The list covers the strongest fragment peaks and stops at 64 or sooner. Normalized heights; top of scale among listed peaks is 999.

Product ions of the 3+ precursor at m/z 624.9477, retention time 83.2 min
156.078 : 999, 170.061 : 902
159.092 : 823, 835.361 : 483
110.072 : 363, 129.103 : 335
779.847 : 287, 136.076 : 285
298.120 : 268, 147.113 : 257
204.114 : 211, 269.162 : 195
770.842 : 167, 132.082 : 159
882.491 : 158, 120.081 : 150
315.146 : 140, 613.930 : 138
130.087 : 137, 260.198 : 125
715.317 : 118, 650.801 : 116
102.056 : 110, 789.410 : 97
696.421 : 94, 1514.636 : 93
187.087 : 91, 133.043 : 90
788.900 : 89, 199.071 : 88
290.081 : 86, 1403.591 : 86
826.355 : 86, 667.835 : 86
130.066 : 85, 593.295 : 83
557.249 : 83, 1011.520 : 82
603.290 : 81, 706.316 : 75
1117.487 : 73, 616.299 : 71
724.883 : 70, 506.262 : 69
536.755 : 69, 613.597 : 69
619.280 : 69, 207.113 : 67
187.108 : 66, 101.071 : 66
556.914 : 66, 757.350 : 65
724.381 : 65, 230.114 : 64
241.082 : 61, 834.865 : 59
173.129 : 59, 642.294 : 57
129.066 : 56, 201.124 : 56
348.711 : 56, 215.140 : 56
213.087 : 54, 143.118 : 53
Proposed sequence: WQEEC[+57.0215]EEGEGRTIIH - 0.99
PTMs: carbamidomethylation on C5 | Chemical formula: C78H117N23O29S | Monoisotopic mass: 1871.8108 Da | Backbone bonds with an ion: 8 of 14 | Protein match: Receptor-type tyrosine-protein phosphatase kappa (PTPRK, Q15262) | Organism: Homo sapiens | Order not shown by the fragments: W1-Q2, C5-E6, G8-E9, G10-I13
Identified fragments: y1 at 156.078, Imm-W at 159.092, y14-NH3++ at 835.361, Imm-H at 110.072, y13++ at 779.847, b2-NH3 at 298.120, y2 at 269.162, y13-H2O++ at 770.842, y8 at 882.491, b2 at 315.146, y12++ at 715.317, y11++ at 650.801, Imm-E at 102.056, y6 at 696.421, Imm-C(cam) at 133.043, EC[+57.0215] internal at 290.081, y9 at 1011.520, y12-H2O++ at 706.316, y9++ at 506.262, precursor-NH3+++ at 619.280, Imm-Q at 101.071, y14-H2O++ at 834.865, y11-NH3++ at 642.294, y6++ at 348.711, TI internal at 215.140

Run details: Taxonomy: Homo sapiens. Fragmentation technique: HCD.